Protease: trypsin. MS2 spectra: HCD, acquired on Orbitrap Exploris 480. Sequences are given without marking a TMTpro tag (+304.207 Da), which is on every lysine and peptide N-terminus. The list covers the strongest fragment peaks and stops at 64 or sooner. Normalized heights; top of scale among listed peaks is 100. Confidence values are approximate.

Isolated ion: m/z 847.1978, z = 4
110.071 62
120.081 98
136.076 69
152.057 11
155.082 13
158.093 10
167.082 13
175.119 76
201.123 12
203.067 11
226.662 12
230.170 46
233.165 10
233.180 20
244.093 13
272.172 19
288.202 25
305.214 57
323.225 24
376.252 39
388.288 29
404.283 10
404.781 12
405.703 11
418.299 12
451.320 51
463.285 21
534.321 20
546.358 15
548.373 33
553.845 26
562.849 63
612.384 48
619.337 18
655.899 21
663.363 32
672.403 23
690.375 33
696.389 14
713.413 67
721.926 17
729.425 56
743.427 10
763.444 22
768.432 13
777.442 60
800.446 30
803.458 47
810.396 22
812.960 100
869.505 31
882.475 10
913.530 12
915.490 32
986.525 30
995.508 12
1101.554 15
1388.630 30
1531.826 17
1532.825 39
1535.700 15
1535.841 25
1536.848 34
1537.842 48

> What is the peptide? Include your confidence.
- AKTGGTVSDQALLFGDDDAGEGPSSLIR (99%)

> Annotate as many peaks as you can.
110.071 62 none
120.081 98 imm(F)
136.076 69 none
152.057 11 none
155.082 13 int GP
158.093 10 y1-NH3
167.082 13 none
175.119 76 y1
201.123 12 int TV
203.067 11 int SD
226.662 12 none
230.170 46 none
233.165 10 none
233.180 20 none
244.093 13 int DQ
272.172 19 none
288.202 25 y2
305.214 57 whole tag
323.225 24 none
376.252 39 b1
388.288 29 none
404.283 10 none
404.781 12 b2++
405.703 11 none
418.299 12 none
451.320 51 none
463.285 21 none
534.321 20 none
546.358 15 none
548.373 33 none
553.845 26 b6-H2O++
562.849 63 b6++
612.384 48 b7++
619.337 18 none
655.899 21 b8++
663.363 32 none
672.403 23 y6
690.375 33 none
696.389 14 none
713.413 67 b9++
721.926 17 none
729.425 56 y7
743.427 10 none
763.444 22 none
768.432 13 b10-H2O++
777.442 60 b10++
800.446 30 none
803.458 47 none
810.396 22 none
812.960 100 b11++
869.505 31 b12++
882.475 10 none
913.530 12 none
915.490 32 y9
986.525 30 y10
995.508 12 none
1101.554 15 y11
1388.630 30 y14
1531.826 17 none
1532.825 39 none
1535.700 15 y15
1535.841 25 none
1536.848 34 b10-NH3
1537.842 48 b10-NH3 M+1

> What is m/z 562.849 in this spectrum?
Ion: b6++. m/z: 562.849. Corresponds to the first 6 residues (AKTGGT), charge 2+.

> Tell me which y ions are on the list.
y1, y2, y6, y7, y9, y10, y11, y14 and y15.